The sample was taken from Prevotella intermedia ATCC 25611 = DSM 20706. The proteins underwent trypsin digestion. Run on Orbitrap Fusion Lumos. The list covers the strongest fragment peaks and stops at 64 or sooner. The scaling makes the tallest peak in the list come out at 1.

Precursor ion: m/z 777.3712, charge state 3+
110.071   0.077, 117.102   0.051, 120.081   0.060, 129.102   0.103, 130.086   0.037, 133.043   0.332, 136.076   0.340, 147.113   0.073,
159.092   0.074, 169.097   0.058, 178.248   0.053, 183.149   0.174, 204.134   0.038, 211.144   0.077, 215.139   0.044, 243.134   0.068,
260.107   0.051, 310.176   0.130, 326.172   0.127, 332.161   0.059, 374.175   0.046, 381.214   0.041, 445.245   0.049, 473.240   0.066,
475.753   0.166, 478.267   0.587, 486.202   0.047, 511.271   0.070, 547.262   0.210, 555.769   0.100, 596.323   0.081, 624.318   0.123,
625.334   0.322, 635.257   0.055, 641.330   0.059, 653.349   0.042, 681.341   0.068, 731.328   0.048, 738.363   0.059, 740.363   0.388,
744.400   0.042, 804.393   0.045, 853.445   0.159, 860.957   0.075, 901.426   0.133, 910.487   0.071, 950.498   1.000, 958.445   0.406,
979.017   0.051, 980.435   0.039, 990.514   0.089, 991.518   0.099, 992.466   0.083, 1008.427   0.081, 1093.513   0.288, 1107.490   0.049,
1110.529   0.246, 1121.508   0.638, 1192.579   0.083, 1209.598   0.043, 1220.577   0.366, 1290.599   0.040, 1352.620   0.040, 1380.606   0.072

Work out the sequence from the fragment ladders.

Neutral precursor mass: 2329.092 Da, from m/z 777.3712 at charge 3+.

Start at 19.018 (water plus a proton) and follow the y series from the C-terminus:
y1 147.113: +128.095 = K
y2 310.176: +163.063 = Y
y3 381.214: +71.038 = A
y4 478.267: +97.053 = P
y5 625.334: +147.067 = F
y6 740.363: +115.029 = D
y7 853.445: +113.082 = L/I
y8 950.498: +97.053 = P
y9 1110.529: +160.031 = C(+57.02)
y10 1209.598: +99.069 = V
From the end of the y ladder to the whole peptide (MH+): 1120.50 = unidentified residues

The b series goes from the N-terminus, and its starting value is a proton (1.007):
b2 243.134: +242.127 = maybe E + L/I, or K + N; order not shown
b3 374.175: +131.041 = M
b5 624.318: +250.143 = maybe H + L/I; order not shown
b6 681.341: +57.023 = G
b7 738.363: +57.022 = G
b8 901.426: +163.063 = Y
b9 958.445: +57.019 = G
b10 1121.508: +163.063 = Y
b11 1220.577: +99.069 = V
b12 1380.606: +160.029 = C(+57.02)

Together the steps give <gap 242.127>M<gap 250.143>GGYGYVC[+57.0215]PLDFPAYK, with each open stretch written as its mass. L = Leu or Ile.

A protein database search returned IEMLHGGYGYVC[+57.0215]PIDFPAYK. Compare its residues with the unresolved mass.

- IE: calculated 242.127, observed 242.127
- LH: calculated 250.143, observed 250.143
Total: 2329.091 Da calculated, 2329.092 Da from the precursor.

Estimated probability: 99%
What each peak is: 110.07 = immonium H, 120.08 = immonium F, 129.10 = y1-H2O, 130.09 = y1-NH3, 133.04 = immonium C(cam), 136.08 = immonium Y, 147.11 = y1, 169.10 = internal PA, 183.15 = internal PI-CO, 211.14 = internal PI, 215.14 = a2, 243.13 = b2, 260.11 = internal VC[+57.0215], 310.18 = y2, 326.17 = internal PID, 332.16 = internal PAY, 374.18 = b3, 381.21 = y3, 473.24 = internal PIDF, 475.75 = y8++, 478.27 = y4, 486.20 = internal C[+57.0215]PID, 555.77 = y9++, 596.32 = a5, 624.32 = b5, 625.33 = y5, 641.33 = internal PIDFPA, 653.35 = a6, 681.34 = b6, 738.36 = b7, 740.36 = y6, 853.45 = y7, 901.43 = b8, 950.50 = y8, 958.45 = b9, 1093.51 = y9-NH3, 1110.53 = y9, 1121.51 = b10, 1192.58 = y10-NH3, 1209.60 = y10, 1220.58 = b11, 1352.62 = a12, 1380.61 = b12